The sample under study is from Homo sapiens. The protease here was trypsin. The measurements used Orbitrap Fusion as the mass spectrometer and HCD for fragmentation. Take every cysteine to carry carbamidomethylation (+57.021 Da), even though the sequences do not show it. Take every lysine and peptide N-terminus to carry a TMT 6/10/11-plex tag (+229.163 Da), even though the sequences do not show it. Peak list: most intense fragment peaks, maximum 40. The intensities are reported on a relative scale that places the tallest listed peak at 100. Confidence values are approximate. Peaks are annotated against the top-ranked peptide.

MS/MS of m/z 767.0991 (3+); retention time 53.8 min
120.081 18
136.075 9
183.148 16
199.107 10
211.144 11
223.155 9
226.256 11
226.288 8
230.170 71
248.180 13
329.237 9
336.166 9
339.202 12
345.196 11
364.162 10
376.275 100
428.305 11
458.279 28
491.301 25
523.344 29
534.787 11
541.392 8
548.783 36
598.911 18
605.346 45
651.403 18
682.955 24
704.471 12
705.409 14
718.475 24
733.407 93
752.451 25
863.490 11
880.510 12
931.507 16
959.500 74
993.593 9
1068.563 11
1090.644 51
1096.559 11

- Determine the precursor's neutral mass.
  2298.275 Da, where the mass equals 3 times (m/z − 1.00728).

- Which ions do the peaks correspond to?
  imm(F) at 120.081, LP-CO internal at 183.148, LP internal at 211.144, tag ion at 230.170, PLQ internal at 339.202, b1 at 345.196, PEH internal at 364.162, y1 at 376.275, b2 at 458.279, y2 at 523.344, b7²⁺ at 548.783, b3 at 605.346, y3 at 651.403, a4 at 705.409, b4 at 733.407, y4 at 752.451, y5-NH3 at 863.490, y5 at 880.510, a6 at 931.507, b6 at 959.500, y6 at 993.593, a7 at 1068.563, y7 at 1090.644, b7 at 1096.559

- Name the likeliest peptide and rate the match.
  DLFQPEHLPLQTQFK (high, 99%)

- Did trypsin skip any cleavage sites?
  There are none.